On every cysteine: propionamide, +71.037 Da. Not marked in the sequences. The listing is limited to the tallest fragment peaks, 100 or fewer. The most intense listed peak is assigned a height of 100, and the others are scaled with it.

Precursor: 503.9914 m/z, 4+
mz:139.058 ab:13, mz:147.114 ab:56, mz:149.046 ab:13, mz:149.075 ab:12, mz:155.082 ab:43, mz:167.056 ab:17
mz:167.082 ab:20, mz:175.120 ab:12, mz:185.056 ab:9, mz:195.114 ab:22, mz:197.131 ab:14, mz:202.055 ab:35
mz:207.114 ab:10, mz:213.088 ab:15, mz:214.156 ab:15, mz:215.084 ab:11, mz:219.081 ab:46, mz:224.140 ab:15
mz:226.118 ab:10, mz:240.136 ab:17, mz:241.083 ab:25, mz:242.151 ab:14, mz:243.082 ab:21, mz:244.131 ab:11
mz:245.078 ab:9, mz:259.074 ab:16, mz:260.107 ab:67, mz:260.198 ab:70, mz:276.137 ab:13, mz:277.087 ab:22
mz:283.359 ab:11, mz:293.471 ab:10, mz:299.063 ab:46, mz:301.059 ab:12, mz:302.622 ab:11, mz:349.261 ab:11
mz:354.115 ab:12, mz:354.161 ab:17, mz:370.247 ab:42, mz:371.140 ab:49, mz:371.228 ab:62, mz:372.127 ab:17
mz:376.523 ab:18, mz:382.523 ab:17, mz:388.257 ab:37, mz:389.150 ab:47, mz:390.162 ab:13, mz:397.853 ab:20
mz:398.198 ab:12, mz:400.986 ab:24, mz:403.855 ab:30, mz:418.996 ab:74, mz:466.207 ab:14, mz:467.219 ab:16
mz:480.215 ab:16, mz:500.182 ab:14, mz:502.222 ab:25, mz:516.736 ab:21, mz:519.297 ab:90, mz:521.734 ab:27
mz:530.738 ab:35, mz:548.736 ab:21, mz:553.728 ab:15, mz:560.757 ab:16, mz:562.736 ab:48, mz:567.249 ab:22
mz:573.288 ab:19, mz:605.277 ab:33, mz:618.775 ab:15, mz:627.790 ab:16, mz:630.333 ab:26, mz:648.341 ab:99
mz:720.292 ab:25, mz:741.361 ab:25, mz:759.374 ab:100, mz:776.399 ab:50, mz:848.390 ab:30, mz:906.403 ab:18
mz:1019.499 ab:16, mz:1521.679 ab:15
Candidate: AM[Oxidation]KDEEKM[Oxidation]ELQEMQLK (prob. 50%) or AM[Oxidation]KDEEKM[Oxidation]EIQEMQLK (prob. 50%)
Annotation, assuming the first:
mz,ion
147.11,y1+
155.08,b2-CH4SO+
219.08,b2+
260.20,y2+
370.25,y3-H2O+
371.14,internal QEM-H2O
371.23,y3-NH3+
388.26,y3+
389.15,internal QEM
519.30,y4+
553.73,b9-H2O++
562.74,b9++
630.33,y5-H2O+
648.34,y5+
720.29,b6+
759.37,y6-NH3+
776.40,y6+
848.39,b7+

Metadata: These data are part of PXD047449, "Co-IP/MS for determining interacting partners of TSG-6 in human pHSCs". The sample was prepared from Homo sapiens. Proteolysis: trypsin. Acquisition details: instrument Orbitrap Fusion, fragmentation HCD.